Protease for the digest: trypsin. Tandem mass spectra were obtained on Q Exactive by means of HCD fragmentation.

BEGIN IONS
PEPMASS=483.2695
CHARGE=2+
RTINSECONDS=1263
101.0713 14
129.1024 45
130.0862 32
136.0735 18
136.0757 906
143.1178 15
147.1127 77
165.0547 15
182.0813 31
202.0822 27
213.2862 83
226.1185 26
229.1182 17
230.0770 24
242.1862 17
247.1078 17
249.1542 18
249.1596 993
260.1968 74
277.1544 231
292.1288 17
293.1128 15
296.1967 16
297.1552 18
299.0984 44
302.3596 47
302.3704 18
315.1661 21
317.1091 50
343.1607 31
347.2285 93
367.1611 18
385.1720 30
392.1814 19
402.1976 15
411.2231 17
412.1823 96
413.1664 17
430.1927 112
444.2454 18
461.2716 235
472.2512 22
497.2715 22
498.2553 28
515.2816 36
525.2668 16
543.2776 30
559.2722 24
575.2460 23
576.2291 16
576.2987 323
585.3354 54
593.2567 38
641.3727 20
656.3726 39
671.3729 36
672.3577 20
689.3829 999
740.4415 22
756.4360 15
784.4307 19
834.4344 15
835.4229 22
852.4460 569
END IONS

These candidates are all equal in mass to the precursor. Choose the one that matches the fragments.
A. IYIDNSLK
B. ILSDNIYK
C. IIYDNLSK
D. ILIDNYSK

Option A, IYIDNSLK.

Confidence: 0.99
Assigned peaks: 689.38: y6; 249.16: a2; 136.08: Imm-Y; 852.45: y7; 576.30: y5; 461.27: y4; 277.15: b2; 430.19: int IDNS; 347.23: y3; 147.11: y1; 260.20: y2; 317.11: int DNS; 129.10: y1-H2O; 299.10: int DNS-H2O; 671.37: y6-H2O; 130.09: y1-NH3; 343.16: int IDN; 202.08: int NS; 230.08: int DN; 559.27: y5-NH3; 835.42: y7-NH3; 315.17: int NSL; 672.36: y6-NH3; 392.18: int YID; 297.16: int NSL-H2O; 444.25: y4-NH3; 229.12: int ID; 242.19: y2-H2O; 834.43: y7-H2O